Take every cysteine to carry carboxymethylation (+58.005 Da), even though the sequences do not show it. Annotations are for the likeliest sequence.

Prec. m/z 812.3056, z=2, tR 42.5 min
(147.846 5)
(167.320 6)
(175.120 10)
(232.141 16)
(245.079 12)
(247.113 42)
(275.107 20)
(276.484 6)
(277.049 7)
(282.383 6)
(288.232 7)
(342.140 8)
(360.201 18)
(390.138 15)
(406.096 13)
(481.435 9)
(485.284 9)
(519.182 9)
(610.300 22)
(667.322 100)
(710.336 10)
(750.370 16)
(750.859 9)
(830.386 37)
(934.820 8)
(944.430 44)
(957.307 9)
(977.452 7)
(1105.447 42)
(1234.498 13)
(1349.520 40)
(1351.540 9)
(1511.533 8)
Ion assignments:
ion	m/z
y1	175.120
y2	232.141
y3	360.201
y5	610.300
y6	667.322
y7	830.386
y8	944.430
y9	1105.447
y10	1234.498
y11	1349.520
b2	275.107
b3	390.138
b4	519.182
b7	957.307
a2	247.113
internal DE	245.079
internal CD	277.049
internal CDE	406.096
Rank 1: ICDECNYGSYQGR
Assignment confidence: firm, 99%
Modifications: only the fixed ones; Formula: C65H94N18O27S2; Source protein: PHD finger-like domain-containing protein 5A (Phf5a, P83870); Organism: Mus musculus; Order taken from the database: I1-C2, S9-Y10

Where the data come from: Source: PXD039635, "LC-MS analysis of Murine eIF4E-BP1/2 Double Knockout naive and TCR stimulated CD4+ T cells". Biological source: Mus musculus. Experimental condition: material: CD4+ T cells. Digestion of the proteins employed trypsin. Acquired on Orbitrap Fusion.